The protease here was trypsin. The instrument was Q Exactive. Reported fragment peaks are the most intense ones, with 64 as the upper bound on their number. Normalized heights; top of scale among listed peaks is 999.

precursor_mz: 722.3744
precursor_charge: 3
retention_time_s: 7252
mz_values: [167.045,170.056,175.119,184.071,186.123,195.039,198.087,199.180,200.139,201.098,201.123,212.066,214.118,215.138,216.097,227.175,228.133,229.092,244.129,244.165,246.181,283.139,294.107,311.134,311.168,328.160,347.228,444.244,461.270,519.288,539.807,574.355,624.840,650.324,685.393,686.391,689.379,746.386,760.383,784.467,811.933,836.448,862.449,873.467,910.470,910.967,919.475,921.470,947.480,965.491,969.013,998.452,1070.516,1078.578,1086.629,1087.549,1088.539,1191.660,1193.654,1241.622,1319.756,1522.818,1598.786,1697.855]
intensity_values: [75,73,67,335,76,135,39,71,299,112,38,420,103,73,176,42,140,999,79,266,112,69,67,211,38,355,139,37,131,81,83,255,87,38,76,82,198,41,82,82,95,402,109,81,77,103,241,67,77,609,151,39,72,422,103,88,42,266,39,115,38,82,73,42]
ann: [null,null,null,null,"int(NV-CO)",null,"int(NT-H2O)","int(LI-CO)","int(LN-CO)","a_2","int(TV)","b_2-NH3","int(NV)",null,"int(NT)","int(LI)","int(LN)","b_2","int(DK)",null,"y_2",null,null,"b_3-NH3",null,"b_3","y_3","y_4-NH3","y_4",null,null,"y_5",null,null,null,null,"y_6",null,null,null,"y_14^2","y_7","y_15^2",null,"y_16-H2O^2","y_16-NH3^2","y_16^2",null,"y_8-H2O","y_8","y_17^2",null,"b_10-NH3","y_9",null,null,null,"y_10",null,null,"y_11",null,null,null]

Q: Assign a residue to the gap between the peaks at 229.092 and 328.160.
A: Peak-to-peak difference 99.068; matches valine (V), residue mass 99.068.

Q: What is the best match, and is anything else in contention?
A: NNVNTTSDKLIEFDLNTVK, almost certain

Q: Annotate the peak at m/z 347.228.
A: mz=347.228; ion=y_3; description=the last 3 residues (TVK), charge 1+